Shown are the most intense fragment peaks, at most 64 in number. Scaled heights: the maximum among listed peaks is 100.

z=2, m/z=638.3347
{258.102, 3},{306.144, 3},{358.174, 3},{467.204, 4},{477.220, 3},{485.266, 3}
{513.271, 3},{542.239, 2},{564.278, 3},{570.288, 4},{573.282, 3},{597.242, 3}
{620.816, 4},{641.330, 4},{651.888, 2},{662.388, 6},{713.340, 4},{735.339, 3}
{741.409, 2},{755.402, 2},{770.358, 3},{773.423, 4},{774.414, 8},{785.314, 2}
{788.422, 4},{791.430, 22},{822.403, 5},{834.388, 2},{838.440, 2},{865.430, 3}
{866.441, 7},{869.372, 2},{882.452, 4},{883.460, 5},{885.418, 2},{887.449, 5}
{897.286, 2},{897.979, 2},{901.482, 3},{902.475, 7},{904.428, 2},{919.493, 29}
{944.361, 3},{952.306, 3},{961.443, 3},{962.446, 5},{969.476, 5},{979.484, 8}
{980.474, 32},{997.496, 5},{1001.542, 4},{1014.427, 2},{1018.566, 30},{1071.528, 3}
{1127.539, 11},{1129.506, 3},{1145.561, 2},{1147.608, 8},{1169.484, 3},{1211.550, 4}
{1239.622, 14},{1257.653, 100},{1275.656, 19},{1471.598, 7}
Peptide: QEVQERLNFL
Estimated confidence: 99%
Alternatives: n/a
Modified residues: none
Formula: C56H90N16O18
Theoretical neutral mass: 1274.6619 Da
Precursor error: -5.5 ppm
Explained intensity: 50%
Annotated peaks:
b2 258.102
b4-H2O 467.204
int VQER 513.271
b9-NH3^2 564.278
b5-NH3 597.242
y5 662.388
b6 770.358
y6-H2O 773.423
y6-NH3 774.414
y6 791.430
b7-H2O 865.430
b7-NH3 866.441
b7 883.460
y7-H2O 901.482
y7-NH3 902.475
y7 919.493
b8-H2O 979.484
b8-NH3 980.474
b8 997.496
y8-NH3 1001.542
y8 1018.566
b9-NH3 1127.539
y9 1147.608
p 1275.656

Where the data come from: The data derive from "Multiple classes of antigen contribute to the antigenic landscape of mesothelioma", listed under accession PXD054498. Taxonomy: Homo sapiens. Sample conditions: material: pleural effusion cells; clinical group: epithelioid malignant pleural mesothelioma; extract: HLA class I peptides (W6/32 immunoprecipitation). Digestion enzyme: none used. What were the spectra measured on? Bruker Daltonics timsTOF series.